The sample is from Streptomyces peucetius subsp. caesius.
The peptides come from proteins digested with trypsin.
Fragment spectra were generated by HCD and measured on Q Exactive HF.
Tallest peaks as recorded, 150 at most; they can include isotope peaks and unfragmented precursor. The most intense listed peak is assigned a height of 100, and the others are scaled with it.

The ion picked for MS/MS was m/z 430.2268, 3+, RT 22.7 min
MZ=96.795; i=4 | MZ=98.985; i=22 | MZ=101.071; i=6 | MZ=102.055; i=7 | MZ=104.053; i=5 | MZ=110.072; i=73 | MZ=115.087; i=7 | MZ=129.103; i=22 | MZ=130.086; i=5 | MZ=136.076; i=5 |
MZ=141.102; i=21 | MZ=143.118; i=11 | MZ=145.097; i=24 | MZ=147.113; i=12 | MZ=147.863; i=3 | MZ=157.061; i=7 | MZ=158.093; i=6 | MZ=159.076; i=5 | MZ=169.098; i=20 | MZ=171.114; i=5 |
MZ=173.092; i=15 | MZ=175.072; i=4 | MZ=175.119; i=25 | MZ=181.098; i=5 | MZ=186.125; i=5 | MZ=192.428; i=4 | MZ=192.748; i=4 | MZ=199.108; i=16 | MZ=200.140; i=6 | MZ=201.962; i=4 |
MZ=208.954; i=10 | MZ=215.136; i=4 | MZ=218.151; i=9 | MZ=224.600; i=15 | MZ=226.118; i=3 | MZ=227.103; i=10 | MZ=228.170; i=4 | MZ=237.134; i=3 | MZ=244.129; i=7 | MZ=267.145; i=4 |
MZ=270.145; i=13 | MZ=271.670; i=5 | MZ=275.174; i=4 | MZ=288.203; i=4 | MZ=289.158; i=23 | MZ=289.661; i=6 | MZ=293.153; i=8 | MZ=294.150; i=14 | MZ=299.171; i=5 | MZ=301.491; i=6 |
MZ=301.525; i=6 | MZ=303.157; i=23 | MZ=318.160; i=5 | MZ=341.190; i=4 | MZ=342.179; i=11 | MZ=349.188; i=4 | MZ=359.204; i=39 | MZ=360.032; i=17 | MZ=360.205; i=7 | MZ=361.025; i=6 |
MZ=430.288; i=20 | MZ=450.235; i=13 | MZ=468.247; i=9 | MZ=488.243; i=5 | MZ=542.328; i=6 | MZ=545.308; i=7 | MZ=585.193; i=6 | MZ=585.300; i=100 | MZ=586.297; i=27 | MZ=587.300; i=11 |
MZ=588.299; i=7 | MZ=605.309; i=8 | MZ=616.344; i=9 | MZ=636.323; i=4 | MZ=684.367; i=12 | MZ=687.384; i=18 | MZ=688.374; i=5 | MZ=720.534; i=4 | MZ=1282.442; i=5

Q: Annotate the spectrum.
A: 175.119 -> y1+; 359.204 -> y3+; 488.243 -> y4+; 585.300 -> y5+; 293.153 -> y5++; 684.367 -> y6+; 169.098 -> b2+; 270.145 -> b3+; 468.247 -> b5+; 605.309 -> b6+; 303.157 -> b6++; 158.093 -> y1-NH3+; 341.190 -> y3-H2O+; 342.179 -> y3-NH3+; 349.188 -> b4-H2O+; 450.235 -> b5-H2O+; 294.150 -> b6-H2O++; 141.102 -> a2+; 145.097 -> AT-CO internal; 171.114 -> TP-CO internal; 173.092 -> AT internal; 181.098 -> TP-H2O internal; 199.108 -> TP internal; 227.103 -> PE internal; 237.134 -> HV internal; 102.055 -> immonium E; 110.072 -> immonium H; 360.205 -> y3+ iso1

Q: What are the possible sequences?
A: PATPTHVPEPSR
How sure: 99%
Next best: none in contention

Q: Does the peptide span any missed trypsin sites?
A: No, none.

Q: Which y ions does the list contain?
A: y1, y3, y4, y5 and y6.

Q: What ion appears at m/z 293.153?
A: m/z 293.153 is assigned as y5++, that is, the last 5 residues (PEPSR), charge 2+.

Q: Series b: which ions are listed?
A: b2, b3, b5 and b6.